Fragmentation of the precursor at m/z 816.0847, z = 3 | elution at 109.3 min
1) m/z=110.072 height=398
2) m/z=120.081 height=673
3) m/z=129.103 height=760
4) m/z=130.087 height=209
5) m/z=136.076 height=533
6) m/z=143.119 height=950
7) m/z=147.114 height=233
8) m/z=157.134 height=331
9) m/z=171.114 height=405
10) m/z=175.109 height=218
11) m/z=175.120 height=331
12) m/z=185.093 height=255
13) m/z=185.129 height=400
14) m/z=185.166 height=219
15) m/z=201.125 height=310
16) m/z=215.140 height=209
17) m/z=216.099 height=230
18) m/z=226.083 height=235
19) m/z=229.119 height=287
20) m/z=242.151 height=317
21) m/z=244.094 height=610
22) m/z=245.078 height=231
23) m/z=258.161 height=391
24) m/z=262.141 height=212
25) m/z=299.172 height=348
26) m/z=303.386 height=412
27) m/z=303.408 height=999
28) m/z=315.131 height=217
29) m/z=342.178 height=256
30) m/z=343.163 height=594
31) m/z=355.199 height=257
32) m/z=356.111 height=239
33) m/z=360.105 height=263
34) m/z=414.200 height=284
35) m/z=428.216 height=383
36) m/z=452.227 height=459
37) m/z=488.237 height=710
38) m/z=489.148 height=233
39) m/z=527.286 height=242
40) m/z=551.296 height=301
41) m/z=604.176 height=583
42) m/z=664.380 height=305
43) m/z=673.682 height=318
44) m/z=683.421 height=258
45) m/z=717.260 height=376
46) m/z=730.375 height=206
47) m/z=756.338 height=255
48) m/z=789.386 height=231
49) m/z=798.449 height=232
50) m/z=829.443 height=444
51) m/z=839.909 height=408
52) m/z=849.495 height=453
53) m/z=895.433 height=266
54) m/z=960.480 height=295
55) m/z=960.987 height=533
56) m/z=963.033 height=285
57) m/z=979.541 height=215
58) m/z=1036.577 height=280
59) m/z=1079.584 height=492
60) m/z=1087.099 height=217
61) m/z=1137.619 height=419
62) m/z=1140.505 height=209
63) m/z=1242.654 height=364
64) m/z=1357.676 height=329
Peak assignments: 136.08 (imm Y); 157.13 (a2); 175.12 (y1); 185.13 (b2); 299.17 (b3); 315.13 (int. ANE); 343.16 (int. NEV); 414.20 (int. ANEV); 428.22 (b4); 452.23 (y3); 527.29 (b5); 551.30 (y4); 664.38 (y5); 789.39 (y13++); 839.91 (y14++); 849.50 (y7); 895.43 (y15-NH3++); 960.48 (y16++); 960.99 (y16++ isotope); 1079.58 (y9); 1242.65 (y10); 1357.68 (y11)
Sequence: IANEVLQTGYDYTEGKIVYNR
Confidence: 0.99
Modified residues: none
Cleavages seen: 14 of 20
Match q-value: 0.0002
Organism: Drosophila melanogaster
Precursor neutral mass: 2445.232 Da
Residues whose order the peaks leave open: I1-A2, L6-Q7, G9-Y10, T13-E14, G15-K16, Y19-N20

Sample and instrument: The sample was prepared from Drosophila melanogaster. Digested with trypsin. The fragmentation method was HCD.